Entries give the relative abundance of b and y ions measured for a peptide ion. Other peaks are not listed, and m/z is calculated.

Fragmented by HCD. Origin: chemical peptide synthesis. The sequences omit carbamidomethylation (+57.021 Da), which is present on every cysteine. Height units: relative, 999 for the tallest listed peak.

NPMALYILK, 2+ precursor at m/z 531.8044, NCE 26
147.113 (120) [y1],
212.103 (140) [b2],
260.197 (120) [y2],
343.143 (130) [b3],
373.281 (60) [y3],
414.181 (80) [b4],
426.257 (70) [y7(2+)],
474.783 (999) [y8(2+)],
527.265 (40) [b5],
536.344 (200) [y4],
649.428 (240) [y5],
690.328 (40) [b6],
720.465 (609) [y6],
803.412 (40) [b7],
851.506 (350) [y7],
948.559 (50) [y8]

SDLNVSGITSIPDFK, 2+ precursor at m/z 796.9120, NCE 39
147.113 (100) [y1],
203.066 (140) [b2],
294.181 (649) [y2],
316.150 (160) [b3],
409.208 (100) [y3],
430.193 (130) [b4],
506.261 (999) [y4],
529.262 (80) [b5],
619.345 (50) [y5],
673.315 (10) [b7],
706.377 (40) [y6],
807.425 (60) [y7],
977.530 (30) [y9],
1064.562 (50) [y10]

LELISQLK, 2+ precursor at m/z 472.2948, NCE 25
147.113 (20) [y1],
243.134 (699) [b2],
260.197 (20) [y2],
351.231 (40) [y6(2+)],
356.218 (140) [b3],
388.255 (20) [y3],
469.302 (10) [b4],
475.287 (280) [y4],
588.372 (320) [y5],
701.456 (999) [y6],
830.498 (200) [y7]

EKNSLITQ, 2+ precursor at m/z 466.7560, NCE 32
147.076 (999) [y1],
230.114 (140) [b4(2+)],
248.124 (989) [y2],
258.145 (60) [b2],
343.198 (30) [b6(2+)],
372.188 (60) [b3],
459.220 (40) [b4],
572.304 (120) [b5],
685.388 (70) [b6]

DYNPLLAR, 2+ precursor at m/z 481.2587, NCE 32
175.119 (60) [y1],
246.156 (60) [y2],
279.098 (150) [b2],
285.192 (150) [y5(2+)],
342.214 (30) [y6(2+)],
359.240 (120) [y3],
393.140 (30) [b3],
472.324 (100) [y4],
569.377 (999) [y5],
683.420 (410) [y6]

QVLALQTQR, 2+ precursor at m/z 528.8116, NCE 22
175.119 (70) [y1],
228.134 (410) [b2],
303.178 (40) [y2],
323.188 (40) [y5(2+)],
341.218 (150) [b3],
358.706 (100) [y6(2+)],
404.225 (300) [y3],
412.255 (90) [b4],
415.248 (240) [y7(2+)],
525.340 (40) [b5],
532.284 (669) [y4],
645.368 (679) [y5],
653.398 (10) [b6],
716.405 (549) [y6],
829.489 (999) [y7]

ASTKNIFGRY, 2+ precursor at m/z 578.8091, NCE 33
159.076 (60) [b2],
182.081 (20) [y1],
338.182 (10) [y2],
388.219 (20) [b4],
395.204 (150) [y3],
449.251 (150) [y7(2+)],
488.272 (60) [b9(2+)],
499.775 (110) [y8(2+)],
502.262 (90) [b5],
542.272 (480) [y4],
543.291 (180) [y9(2+)],
615.346 (40) [b6],
655.356 (390) [y5],
769.399 (999) [y6],
897.494 (200) [y7],
998.542 (80) [y8],
1085.574 (20) [y9]

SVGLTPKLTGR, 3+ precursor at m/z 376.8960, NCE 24
187.108 (100) [b2],
287.687 (20) [y5(2+)],
333.188 (30) [y3],
336.214 (280) [y6(2+)],
386.737 (160) [y7(2+)],
443.279 (10) [y8(2+)],
446.272 (60) [y4],
471.790 (999) [y9(2+)],
521.324 (50) [y10(2+)],
574.367 (30) [y5],
671.420 (240) [y6],
772.468 (40) [y7]